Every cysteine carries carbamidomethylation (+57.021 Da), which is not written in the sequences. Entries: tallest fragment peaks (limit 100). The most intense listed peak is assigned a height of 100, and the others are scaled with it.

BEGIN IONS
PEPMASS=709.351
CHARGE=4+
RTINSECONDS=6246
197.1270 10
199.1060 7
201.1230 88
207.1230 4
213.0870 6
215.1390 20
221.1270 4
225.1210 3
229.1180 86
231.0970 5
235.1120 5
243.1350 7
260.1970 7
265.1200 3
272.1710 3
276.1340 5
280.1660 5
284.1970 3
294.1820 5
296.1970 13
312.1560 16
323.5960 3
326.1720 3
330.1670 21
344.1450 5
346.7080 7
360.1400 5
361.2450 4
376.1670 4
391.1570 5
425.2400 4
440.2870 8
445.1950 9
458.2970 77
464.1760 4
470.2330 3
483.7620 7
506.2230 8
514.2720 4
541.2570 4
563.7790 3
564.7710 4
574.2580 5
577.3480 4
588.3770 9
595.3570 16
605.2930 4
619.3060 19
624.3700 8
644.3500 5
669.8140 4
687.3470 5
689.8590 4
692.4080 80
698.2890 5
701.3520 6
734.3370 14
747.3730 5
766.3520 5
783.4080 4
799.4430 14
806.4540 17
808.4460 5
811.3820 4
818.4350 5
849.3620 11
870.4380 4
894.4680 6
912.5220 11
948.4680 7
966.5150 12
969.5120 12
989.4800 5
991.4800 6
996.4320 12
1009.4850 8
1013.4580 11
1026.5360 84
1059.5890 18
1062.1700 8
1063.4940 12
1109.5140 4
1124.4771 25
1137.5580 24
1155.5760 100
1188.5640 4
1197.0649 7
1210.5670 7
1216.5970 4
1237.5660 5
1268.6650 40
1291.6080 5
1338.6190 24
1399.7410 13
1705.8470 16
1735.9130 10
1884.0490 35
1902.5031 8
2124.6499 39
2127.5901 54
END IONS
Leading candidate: VETIDDFKVEDFQIEGYNPHPTIK (confidence 0.99)
Elemental formula: C129H192N30O42; Matched intensity: 56%; Order taken from the database: V1-E2, I4-K8, V9-D11, F12-Q13, I23-K24
Peak annotations:
- y(10), 1155.5760
- a(2), 201.1230
- b(2), 229.1180
- y(9), 1026.5360
- y(6), 692.4080
- y(4), 458.2970
- y(11), 1268.6650
- b(3), 330.1670
- int TI, 215.1390
- y(7), 806.4540
- b(3)-H2O, 312.1560
- y(5), 595.3570
- y(8), 969.5120
- int TI-H2O, 197.1270
- int TIDD, 445.1950
- y(4)-H2O, 440.2870
- int DDFK, 506.2230
- int IE, 243.1350
- y(6)++, 346.7080
- int PT, 199.1060
- b(8), 948.4680
- y(2), 260.1970
- int ET-H2O, 213.0870
- int FQ, 276.1340
- int IDD, 344.1450
- b(11), 1291.6080
- int ET, 231.0970
- y(12)-H2O++, 689.8590
- int EGYN, 464.1760
- y(5)-H2O, 577.3480
- b(4)-H2O, 425.2400
- y(3), 361.2450

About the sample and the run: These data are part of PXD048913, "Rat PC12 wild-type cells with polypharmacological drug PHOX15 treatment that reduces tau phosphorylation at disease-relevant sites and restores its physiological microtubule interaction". Organism(s): Rattus norvegicus. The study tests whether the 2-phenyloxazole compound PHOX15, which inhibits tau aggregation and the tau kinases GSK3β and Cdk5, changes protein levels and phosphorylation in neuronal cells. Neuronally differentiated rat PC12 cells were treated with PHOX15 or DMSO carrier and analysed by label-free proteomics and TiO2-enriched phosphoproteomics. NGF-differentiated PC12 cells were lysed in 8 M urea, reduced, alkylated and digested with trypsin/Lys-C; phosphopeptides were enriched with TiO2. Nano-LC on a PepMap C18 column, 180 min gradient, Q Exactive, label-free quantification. Cleavage enzyme: trypsin. Acquisition was done on Q Exactive.